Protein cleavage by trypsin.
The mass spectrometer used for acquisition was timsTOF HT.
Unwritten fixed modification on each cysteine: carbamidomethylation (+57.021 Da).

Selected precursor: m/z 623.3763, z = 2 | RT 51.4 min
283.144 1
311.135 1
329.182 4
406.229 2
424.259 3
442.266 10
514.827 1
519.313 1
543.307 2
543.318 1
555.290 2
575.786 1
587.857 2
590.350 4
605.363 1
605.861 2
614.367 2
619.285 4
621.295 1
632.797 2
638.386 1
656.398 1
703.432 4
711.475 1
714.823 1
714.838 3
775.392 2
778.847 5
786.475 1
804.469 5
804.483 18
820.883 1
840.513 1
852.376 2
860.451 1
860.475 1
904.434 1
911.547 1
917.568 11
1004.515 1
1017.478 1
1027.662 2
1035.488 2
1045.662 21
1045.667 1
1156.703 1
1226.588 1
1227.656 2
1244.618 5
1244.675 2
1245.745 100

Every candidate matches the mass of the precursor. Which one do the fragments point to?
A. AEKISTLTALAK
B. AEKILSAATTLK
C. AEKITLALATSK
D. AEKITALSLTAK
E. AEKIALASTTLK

C, namely AEKITLALATSK. Matched fragment ions of the b and y series: 6 for A, 6 for B, 14 for C, 9 for D and 6 for E.

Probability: 99%
Assignments: 329.182: b3 | 406.229: y4 | 424.259: b4-H2O | 442.266: b4 | 514.827: y10-NH3^2 | 519.313: y5 | 543.318: b5 | 587.857: y11^2 | 590.350: y6 | 614.367: p-H2O^2 | 638.386: b6-H2O | 656.398: b6 | 703.432: y7 | 786.475: y8-H2O | 804.483: y8 | 840.513: b8 | 911.547: b9 | 917.568: y9 | 1045.662: y10 | 1156.703: y11-H2O | 1245.745: p